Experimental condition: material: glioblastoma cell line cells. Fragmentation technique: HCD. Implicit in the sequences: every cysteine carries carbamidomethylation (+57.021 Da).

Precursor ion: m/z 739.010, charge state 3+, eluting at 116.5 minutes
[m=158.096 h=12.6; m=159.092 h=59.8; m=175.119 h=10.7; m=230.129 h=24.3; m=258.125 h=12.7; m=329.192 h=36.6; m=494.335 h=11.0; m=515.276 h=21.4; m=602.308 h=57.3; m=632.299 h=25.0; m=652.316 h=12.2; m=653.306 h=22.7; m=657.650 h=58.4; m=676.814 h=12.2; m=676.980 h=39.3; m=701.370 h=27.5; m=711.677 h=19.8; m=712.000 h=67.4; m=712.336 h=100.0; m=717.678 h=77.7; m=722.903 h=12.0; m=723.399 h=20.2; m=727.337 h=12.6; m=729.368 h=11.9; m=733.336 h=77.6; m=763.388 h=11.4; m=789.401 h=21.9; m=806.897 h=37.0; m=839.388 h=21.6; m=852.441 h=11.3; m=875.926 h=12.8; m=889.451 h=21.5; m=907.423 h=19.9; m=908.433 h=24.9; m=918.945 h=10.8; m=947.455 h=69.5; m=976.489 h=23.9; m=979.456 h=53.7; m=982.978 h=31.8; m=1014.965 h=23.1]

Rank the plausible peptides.
WAGSHSM(+15.99)RYFSTSVSWPGR
Assignment confidence: firm, 99%

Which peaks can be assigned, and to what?
y1 = 175.119, y3 = 329.192, y4 = 515.276, y5 = 602.308, y6 = 701.370, y8 = 889.451, y9 = 976.489, y15++ = 907.423, y17++ = 979.456, y17+++ = 653.306, y18++ = 1014.965, y18+++ = 676.980, b2 = 258.125, y17-CH4SO++ = 947.455, y18-CH4SO++ = 982.978, a2 = 230.129, parent-CH4SO+++ = 717.678, parent-NH3+++ = 733.336, imm. W = 159.092